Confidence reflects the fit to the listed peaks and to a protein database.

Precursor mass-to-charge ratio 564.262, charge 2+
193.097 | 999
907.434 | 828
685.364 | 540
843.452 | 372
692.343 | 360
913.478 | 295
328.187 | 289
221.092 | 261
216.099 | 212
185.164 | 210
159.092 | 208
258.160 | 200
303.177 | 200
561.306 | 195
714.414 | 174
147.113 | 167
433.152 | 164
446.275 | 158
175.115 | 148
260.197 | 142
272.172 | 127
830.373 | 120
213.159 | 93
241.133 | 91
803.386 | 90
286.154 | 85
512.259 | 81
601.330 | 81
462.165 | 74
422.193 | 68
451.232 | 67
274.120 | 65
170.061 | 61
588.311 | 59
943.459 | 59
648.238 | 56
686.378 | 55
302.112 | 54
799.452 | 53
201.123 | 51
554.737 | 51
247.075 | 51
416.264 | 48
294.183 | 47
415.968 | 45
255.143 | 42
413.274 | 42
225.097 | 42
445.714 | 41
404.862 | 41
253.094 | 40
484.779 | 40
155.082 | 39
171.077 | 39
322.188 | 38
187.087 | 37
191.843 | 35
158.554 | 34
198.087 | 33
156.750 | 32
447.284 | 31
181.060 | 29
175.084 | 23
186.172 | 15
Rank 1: GYSQMDWLK
P(correct): 0.99
Matched intensity: 47%
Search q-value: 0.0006
Order taken from the database: G1-Y2, S3-Q4
Peak assignments: 193.097 a(2); 907.434 y(7); 692.343 y(5); 221.092 b(2); 216.099 int. SQ; 159.092 W immonium; 561.306 y(4); 147.113 y(1); 433.152 int. MDW; 446.275 y(3); 260.197 y(2); 462.165 int. SQMD; 274.120 int. DW-CO; 302.112 int. DW; 247.075 int. MD; 198.087 int. SQ-H2O

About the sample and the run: Species: Arabidopsis thaliana. Sample conditions: strain: PSB-D; material: cell suspension culture. The digest was prepared with trypsin. Run on Q Exactive.